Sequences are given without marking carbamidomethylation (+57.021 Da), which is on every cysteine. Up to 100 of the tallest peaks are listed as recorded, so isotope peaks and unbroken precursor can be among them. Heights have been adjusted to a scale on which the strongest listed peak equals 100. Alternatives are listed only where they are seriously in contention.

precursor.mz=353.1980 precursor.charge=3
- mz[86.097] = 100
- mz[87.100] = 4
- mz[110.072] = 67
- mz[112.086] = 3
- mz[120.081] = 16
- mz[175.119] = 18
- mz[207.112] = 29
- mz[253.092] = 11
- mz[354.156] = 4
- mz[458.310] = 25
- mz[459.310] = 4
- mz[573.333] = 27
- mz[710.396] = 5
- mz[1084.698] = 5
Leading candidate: LSFHDGLIR - confident, 99%
Mods: none
Theoretical neutral mass: 1056.5716 Da
Mass error: +0.5 ppm
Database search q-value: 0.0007
Neutral mass: 1056.572 Da
Peak labels: [(86.097, "L/I immonium"), (87.100, "L/I immonium M+1"), (110.072, "H immonium"), (112.086, "R-NH3 immonium"), (120.081, "F immonium"), (175.119, "y1"), (253.092, "int. HD"), (458.310, "y4"), (459.310, "y4 M+1"), (573.333, "y5"), (710.396, "y6")]

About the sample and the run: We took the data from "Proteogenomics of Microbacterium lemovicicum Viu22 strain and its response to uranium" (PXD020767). The biological material was derived from Microbacterium sp. LEw-1055. Cleaved with trypsin. Measurements were performed with Q Exactive HF as the instrument.